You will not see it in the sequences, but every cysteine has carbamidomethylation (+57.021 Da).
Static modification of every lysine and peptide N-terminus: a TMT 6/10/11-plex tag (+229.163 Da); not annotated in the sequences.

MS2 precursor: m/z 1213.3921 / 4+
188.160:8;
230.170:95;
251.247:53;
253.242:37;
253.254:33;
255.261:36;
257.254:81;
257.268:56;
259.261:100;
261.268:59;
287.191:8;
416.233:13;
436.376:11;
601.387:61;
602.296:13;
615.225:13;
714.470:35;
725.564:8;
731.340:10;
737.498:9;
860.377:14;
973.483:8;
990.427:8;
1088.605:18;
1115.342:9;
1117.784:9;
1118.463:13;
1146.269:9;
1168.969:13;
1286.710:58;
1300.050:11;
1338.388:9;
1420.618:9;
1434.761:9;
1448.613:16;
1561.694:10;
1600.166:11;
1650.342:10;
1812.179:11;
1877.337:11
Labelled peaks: {"y4": 601.387, "y5": 714.470, "y9": 1088.605, "y11": 1286.710, "b1": 287.191, "b2": 416.233, "b4": 602.296, "b5": 731.340, "b6": 860.377, "b8": 1118.463, "b11": 1448.613, "b12": 1561.694, "a11": 1420.618, "int. PSEDAD": 615.225, "intact tag": 230.170}
Call: GEGEEEEETTQLKPSEDADVITLFTKPTGTTDLPAGK
P(correct): 90%
Alternative assignments: n/a
Modifications: only the fixed ones
Elemental formula: C200[13C]16H349N45[15N]4O75
Monoisotopic mass: 4849.5420 Da
Explained intensity: 38%
Backbone bonds with an ion: 12 of 36
Source protein: Translocon-associated protein subunit alpha (MGAL_10B037902, A0A8B6FPZ2)
Position in protein: 69-105
Observed mass: 4849.539 Da
Order not shown by the fragments: G3-E4, T9-Q11, K13-K26, P27-T28, G29-D32, P34-K37

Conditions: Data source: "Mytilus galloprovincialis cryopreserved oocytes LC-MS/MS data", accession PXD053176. Derived from Mytilus galloprovincialis. Proteins were proteolysed with trypsin. Instrument of acquisition: LTQ Orbitrap Elite.